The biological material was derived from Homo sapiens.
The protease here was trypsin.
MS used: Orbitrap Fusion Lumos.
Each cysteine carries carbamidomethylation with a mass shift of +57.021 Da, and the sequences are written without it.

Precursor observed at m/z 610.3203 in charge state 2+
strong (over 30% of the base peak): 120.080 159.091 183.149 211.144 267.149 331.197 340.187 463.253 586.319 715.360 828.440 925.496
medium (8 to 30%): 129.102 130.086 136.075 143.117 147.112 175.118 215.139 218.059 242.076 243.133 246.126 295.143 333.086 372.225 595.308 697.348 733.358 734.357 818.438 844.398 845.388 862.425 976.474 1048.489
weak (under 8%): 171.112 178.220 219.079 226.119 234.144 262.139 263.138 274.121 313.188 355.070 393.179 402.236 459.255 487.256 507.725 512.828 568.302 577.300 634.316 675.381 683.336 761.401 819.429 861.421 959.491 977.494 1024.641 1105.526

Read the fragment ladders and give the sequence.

For the precursor at m/z 610.3203 in charge state 2+, the neutral mass is 1218.626 Da.

The y series is read from the C-terminus and starts from water plus a proton (19.018):
y1 147.112: +128.094 = K
y2 234.144: +87.032 = S
y3 331.197: +97.053 = P
y4 402.236: +71.039 = A
y6 586.319: +184.083 = possibly P + S
y7 715.360: +129.041 = E
y8 828.440: +113.080 = L/I
y9 925.496: +97.056 = P
Gap between the last y ion and the whole peptide (MH+): 294.14 = maybe F + F

b series read N-terminus first; origin at a proton (1.007):
b2 295.143: +294.136 = maybe F + F
b? 634.316: +339.173 = residues not identified by this step

What the steps support is (294.136 Da)PLE(184.083 Da)APSK; they leave the rest open. L = Leu or Ile.

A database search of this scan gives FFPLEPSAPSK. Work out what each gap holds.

The gap of 294.136 is FF, calculated 294.137.
The gap of 184.083 is PS, calculated 184.085.
The peptide's calculated mass is 1218.628 Da.

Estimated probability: 99%
What each peak is: imm(F) = 120.080, y1-H2O = 129.102, y1-NH3 = 130.086, y1 = 147.112, internal PL-CO = 183.149, internal PL = 211.144, internal LE-CO = 215.139, y2 = 234.144, internal LE = 243.133, a2 = 267.149, b2 = 295.143, y3-H2O = 313.188, y3 = 331.197, internal PLE = 340.187, y4 = 402.236, y9^2+ = 463.253, internal FPLE = 487.256, y6-H2O = 568.302, y6 = 586.319, internal PLEPSA = 595.308, b5 = 634.316, y7-H2O = 697.348, y7 = 715.360, y8 = 828.440, y9 = 925.496